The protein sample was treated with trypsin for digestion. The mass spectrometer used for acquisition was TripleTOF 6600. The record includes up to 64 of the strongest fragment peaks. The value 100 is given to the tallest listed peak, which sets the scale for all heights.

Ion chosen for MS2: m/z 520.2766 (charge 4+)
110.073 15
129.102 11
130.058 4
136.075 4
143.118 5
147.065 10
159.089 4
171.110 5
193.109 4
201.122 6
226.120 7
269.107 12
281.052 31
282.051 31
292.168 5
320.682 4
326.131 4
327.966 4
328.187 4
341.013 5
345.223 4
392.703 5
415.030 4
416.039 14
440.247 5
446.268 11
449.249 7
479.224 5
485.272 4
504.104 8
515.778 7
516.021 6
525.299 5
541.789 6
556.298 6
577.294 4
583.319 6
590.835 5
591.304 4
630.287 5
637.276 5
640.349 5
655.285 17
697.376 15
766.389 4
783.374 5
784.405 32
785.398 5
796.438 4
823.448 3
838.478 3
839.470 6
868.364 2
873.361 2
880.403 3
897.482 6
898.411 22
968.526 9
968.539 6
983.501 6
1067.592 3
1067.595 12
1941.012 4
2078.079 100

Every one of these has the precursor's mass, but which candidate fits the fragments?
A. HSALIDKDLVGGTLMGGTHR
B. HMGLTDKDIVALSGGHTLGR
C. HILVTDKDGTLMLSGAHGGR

Option B.

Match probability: 99%
Fragment ions:
2078.079  prec
784.405  y8
898.411  b8
655.285  b6
110.073  immonium H
697.376  y7
269.107  b2
1067.595  y11
446.268  y4
968.526  y10
449.249  y9++
515.778  prec-H2O++++
516.021  prec-NH3++++
897.482  y9
201.122  internal-LS
292.168  y5++
392.703  y8++
440.247  y9-H2O++
525.299  y11-H2O++
590.835  y12++
640.349  y6
637.276  b6-H2O
783.374  b7
345.223  y3
328.187  internal-DIV
320.682  y6++
326.131  b3
591.304  b11++
766.389  y8-H2O
1941.012  y19
880.403  b8-H2O